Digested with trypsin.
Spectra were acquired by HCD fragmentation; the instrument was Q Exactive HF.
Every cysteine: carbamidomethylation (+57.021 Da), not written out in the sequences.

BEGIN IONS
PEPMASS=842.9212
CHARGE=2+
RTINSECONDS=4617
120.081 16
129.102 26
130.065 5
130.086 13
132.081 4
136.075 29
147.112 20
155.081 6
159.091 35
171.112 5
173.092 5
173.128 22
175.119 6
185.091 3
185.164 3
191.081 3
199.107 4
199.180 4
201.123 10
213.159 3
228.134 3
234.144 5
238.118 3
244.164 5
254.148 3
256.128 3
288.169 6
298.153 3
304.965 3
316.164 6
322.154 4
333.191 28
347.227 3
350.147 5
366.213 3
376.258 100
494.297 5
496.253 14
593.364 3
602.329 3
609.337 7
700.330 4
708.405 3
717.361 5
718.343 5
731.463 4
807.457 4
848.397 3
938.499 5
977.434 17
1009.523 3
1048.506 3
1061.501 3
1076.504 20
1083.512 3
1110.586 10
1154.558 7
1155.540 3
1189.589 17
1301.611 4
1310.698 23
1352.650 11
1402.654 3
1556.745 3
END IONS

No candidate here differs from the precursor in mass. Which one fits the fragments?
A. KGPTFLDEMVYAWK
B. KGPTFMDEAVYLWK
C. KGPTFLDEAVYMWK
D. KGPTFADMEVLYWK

Select D (KGPTFADMEVLYWK). The matched b and y ions number 7 for A, 11 for B, 7 for C and 17 for D.

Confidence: high
Marked peaks:
immonium W	159.091
immonium Y	136.075
y2	333.191
y1-H2O	129.102
b10	1076.504
y1	147.112
b11	1189.589
b9	977.434
immonium F	120.081
y3	496.253
y1-NH3	130.086
b12	1352.650
y9	1154.558
y4	609.337
int GP	155.081
y2-NH3	316.164
int YW	350.147
int PT-CO	171.112
b7	717.361
int YW-CO	322.154
b7-NH3	700.330
int PT	199.107
y10	1301.611
int VL-CO	185.164
y8	1083.512
y5	708.405
int VL	213.159
int GPT	256.128
y13	1556.745
y11	1402.654
b8	848.397
a10	1048.506
int GPT-H2O	238.118
b6	602.329
b4-H2O	366.213